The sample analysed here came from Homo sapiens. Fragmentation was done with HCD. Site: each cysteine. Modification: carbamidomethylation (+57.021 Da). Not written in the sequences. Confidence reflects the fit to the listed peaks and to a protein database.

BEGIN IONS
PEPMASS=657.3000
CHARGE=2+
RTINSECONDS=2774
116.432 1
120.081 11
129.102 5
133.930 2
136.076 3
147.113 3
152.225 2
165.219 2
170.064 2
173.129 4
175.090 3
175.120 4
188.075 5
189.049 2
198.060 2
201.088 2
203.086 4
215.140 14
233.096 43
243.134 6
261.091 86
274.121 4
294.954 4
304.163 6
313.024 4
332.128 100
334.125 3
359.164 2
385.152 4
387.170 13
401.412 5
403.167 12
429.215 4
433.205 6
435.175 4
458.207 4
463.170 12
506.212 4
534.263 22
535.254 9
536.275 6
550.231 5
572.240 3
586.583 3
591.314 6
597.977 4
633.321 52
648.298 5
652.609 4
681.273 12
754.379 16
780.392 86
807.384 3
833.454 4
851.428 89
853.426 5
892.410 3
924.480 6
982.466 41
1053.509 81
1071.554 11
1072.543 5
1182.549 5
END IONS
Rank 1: MEAMAFVTEER (0.99)
Mods: none | Formula: C55H88N14O19S2 | Calculated monoisotopic mass: 1312.5792 Da | Precursor error: +4.8 ppm | Intensity explained: 76% | Protein match: Short transient receptor potential channel 4-associated protein (TRPC4AP, Q8TEL6)
Labelled peaks:
- imm. F, 120.08
- int(AM-CO), 175.09
- y(1), 175.12
- int(EA), 201.09
- int(AM), 203.09
- a(2), 233.10
- b(2), 261.09
- int(AMA), 274.12
- y(2), 304.16
- b(3), 332.13
- int(EAMA), 403.17
- y(3), 433.21
- a(4), 435.18
- b(4), 463.17
- y(5), 633.32
- parent-H2O++, 648.30
- b(6), 681.27
- y(6), 780.39
- y(7), 851.43
- y(8), 982.47
- y(9), 1053.51
- y(10), 1182.55